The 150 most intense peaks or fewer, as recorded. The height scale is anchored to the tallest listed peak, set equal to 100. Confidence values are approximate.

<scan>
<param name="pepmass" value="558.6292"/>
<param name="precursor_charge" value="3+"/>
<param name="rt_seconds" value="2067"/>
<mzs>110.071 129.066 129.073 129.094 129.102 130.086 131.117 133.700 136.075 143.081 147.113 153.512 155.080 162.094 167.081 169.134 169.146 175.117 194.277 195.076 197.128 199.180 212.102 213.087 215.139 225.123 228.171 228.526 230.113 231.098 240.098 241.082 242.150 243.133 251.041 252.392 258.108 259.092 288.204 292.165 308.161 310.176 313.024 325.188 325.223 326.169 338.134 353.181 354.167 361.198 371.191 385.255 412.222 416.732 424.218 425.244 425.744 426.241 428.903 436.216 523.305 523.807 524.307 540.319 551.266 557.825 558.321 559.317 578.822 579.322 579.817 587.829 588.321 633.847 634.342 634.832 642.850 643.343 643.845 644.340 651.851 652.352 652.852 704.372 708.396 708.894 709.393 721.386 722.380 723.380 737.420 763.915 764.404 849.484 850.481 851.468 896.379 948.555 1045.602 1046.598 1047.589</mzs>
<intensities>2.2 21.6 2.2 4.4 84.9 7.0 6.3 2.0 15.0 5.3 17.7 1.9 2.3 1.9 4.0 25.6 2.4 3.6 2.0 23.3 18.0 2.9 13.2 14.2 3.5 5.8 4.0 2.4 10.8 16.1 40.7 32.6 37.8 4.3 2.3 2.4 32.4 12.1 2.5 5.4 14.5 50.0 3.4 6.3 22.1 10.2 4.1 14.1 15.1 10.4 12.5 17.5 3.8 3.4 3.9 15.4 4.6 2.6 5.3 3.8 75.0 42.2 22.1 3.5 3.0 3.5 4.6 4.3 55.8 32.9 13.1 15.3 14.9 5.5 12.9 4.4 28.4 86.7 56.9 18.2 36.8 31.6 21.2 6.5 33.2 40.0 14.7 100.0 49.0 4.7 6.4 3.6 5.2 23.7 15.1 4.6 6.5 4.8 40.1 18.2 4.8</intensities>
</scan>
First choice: EQIQ[Deamidated]EPVKPTVNYK (leaning) / EQIQEPVKPTVNYK picked at isotope +1 (doubtful)
The 1 Da shift has two readings: isotope or deamidation.
Source protein: Zinc finger B-box domain-containing protein 1 (ZBBX, A8MT70); Residues: 104-117; Organism: Homo sapiens; Observed mass: 1672.866 Da
Labelled peaks (top candidate):
- 129.10: y1-H2O
- 130.09: y1-NH3
- 136.08: immonium Y
- 147.11: y1
- 169.13: internal PV-CO
- 197.13: internal PV
- 215.14: internal IQ[Deamidated]-CO
- 228.17: internal VK
- 230.11: a2
- 231.10: internal Q[Deamidated]E-CO
- 240.10: b2-H2O
- 241.08: b2-NH3
- 242.15: internal QI
- 243.13: internal IQ[Deamidated]
- 258.11: b2
- 259.09: internal Q[Deamidated]E
- 292.17: y2-H2O
- 308.16: internal EPV-H2O
- 310.18: y2
- 325.22: internal PVK
- 326.17: internal EPV
- 353.18: b3-H2O
- 354.17: b3-NH3
- 361.20: y6++
- 371.19: b3
- 412.22: internal PTVN
- 416.73: y7-NH3++
- 424.22: y3
- 425.24: y7++
- 425.74: y7++ 13C
- 523.31: y9++
- 523.81: y9++ 13C
- 524.31: y9++ 13C2
- 578.82: y10-H2O++
- 579.32: y10-H2O++ 13C
- 587.83: y10++
- 643.34: y11-H2O++
- 643.85: y11-H2O++ 13C
- 708.89: y12++
- 709.39: y12++ 13C
- 721.39: y6
- 763.92: y13-H2O++
- 764.40: y13-NH3++
- 849.48: y7
- 850.48: y7 13C
- 948.56: y8
- 1045.60: y9
- 1046.60: y9 13C

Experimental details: The sample originates from Homo sapiens. Protein digestion was performed with trypsin. These are HCD spectra.